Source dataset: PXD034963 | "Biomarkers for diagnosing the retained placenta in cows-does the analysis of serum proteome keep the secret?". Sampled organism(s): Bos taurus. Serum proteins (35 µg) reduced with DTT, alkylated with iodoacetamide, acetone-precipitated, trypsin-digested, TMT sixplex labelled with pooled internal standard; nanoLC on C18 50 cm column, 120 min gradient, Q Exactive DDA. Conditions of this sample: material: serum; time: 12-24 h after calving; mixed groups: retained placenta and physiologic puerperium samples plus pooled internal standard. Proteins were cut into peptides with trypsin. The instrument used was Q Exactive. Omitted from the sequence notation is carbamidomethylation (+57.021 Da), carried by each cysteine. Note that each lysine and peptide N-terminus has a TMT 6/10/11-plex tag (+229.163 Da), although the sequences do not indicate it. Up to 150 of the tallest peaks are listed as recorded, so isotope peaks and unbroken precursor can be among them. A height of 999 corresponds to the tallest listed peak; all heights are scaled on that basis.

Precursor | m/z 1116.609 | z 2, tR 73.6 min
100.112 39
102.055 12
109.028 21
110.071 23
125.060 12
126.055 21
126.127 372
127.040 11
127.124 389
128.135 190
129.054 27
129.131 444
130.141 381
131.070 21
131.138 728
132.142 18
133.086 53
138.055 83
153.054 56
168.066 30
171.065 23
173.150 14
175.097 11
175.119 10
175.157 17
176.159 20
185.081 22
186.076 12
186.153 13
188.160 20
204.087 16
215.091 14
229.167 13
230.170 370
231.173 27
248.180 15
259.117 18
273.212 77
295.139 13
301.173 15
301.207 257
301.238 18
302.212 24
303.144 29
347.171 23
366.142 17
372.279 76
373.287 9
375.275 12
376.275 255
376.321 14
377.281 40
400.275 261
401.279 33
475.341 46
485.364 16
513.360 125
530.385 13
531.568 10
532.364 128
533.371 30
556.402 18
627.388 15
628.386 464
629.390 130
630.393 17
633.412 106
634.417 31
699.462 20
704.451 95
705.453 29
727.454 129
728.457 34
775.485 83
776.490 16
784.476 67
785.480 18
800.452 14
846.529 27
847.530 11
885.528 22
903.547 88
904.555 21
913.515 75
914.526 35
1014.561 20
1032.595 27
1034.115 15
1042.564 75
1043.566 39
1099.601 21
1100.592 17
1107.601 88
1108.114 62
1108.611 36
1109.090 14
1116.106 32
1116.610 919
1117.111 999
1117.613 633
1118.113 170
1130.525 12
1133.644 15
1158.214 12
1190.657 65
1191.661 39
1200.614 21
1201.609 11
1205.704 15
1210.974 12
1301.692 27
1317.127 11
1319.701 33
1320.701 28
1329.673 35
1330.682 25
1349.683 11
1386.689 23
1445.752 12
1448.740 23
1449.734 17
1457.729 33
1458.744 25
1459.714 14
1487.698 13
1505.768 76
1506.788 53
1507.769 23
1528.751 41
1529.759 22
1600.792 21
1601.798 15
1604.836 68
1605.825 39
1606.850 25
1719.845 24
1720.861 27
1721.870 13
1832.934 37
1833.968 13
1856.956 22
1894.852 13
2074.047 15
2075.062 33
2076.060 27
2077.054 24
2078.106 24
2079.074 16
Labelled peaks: 102.055 imm E | 126.127 tag reporter | 127.124 tag reporter | 128.135 tag reporter | 129.131 tag reporter | 130.141 tag reporter | 131.138 tag reporter | 132.142 tag reporter 13C | 230.170 intact tag | 231.173 intact tag 13C | 273.212 a1 | 301.207 b1 | 302.212 b1 13C | 372.279 a2 | 376.275 y1 | 377.281 y1 13C | 400.275 b2 | 401.279 b2 13C | 475.341 y2 | 485.364 a3 | 513.360 b3 | 532.364 y3 | 533.371 y3 13C | 628.386 b4 | 629.390 b4 13C | 630.393 b4 13C2 | 633.412 y4 | 634.417 y4 13C | 699.462 a5 | 704.451 y5 | 705.453 y5 13C | 727.454 b5 | 728.457 b5 13C | 775.485 y6 | 776.490 y6 13C | 784.476 b6 | 785.480 b6 13C | 846.529 y7 | 847.530 y7 13C | 885.528 y8-H2O | 903.547 y8 | 904.555 y8 13C | 913.515 b7 | 1014.561 y9-H2O | 1032.595 y9 | 1042.564 b8 | 1043.566 b8 13C | 1107.601 precursor-H2O^2 | 1116.610 precursor^2 | 1117.111 precursor^2 13C | 1117.613 precursor^2 13C2 | 1118.113 precursor^2 13C3 | 1133.644 y10 | 1190.657 y11 | 1191.661 y11 13C | 1200.614 b10 | 1201.609 b10 13C | 1301.692 y12-H2O | 1319.701 y12 | 1320.701 y12 13C | 1329.673 b11 | 1330.682 b11 13C | 1386.689 b12 | 1448.740 y13 | 1449.734 y13 13C | 1457.729 b13 | 1458.744 b13 13C | 1505.768 y14 | 1528.751 b14 | 1529.759 b14 13C | 1604.836 y15 | 1719.845 y16 | 1720.861 y16 13C | 1721.870 y16 13C2 | 1832.934 y17 | 1856.956 b18
Ranked matches:
- AVLDVGEEGTEGAAATGVK | 99%
Mods: only the fixed ones | Molecular formula: C90[13C]8H164N22[15N]2O34 | Matched intensity: 86% | Bond coverage: 18 of 18 | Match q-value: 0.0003 | Taxon: Bos taurus | Precursor neutral mass: 2231.203 Da